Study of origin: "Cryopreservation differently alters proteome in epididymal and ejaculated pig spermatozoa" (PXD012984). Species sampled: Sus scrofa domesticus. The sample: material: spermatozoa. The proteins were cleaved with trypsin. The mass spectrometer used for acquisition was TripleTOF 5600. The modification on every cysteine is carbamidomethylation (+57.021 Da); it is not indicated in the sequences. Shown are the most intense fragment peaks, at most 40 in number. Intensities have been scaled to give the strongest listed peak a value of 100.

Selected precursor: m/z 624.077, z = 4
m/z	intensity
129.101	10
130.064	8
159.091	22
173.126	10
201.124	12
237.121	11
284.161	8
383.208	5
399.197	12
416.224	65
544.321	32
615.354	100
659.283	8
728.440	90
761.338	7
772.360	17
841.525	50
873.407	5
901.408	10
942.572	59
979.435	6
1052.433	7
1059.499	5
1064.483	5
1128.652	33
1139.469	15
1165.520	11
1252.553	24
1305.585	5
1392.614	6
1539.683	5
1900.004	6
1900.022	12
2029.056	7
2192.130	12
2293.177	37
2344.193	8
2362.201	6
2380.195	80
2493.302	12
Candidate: ISTYEGPKTDCIWTILAKPGSR
Match confidence: high
Alternatives: nothing close
PTMs: only the fixed ones
Chemical formula: C111H177N29O34S
Calculated monoisotopic mass: 2492.2733 Da
Backbone bonds with an ion: 13 of 21
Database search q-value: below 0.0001
Observed mass: 2492.279 Da
Order not shown by the fragments: G6-C11, P19-R22
Peak assignments: 416.224 [y4], 544.321 [y5], 615.354 [y6], 728.440 [y7], 841.525 [y8], 942.572 [y9], 1128.652 [y10], 1900.004 [y17], 2029.056 [y18], 2192.130 [y19], 2293.177 [y20], 2380.195 [y21], 201.124 [b2], 1252.553 [b11], 399.197 [y4-NH3], 2362.201 [y21-H2O], 284.161 [b3-H2O], 173.126 [a2], 159.091 [imm(W)]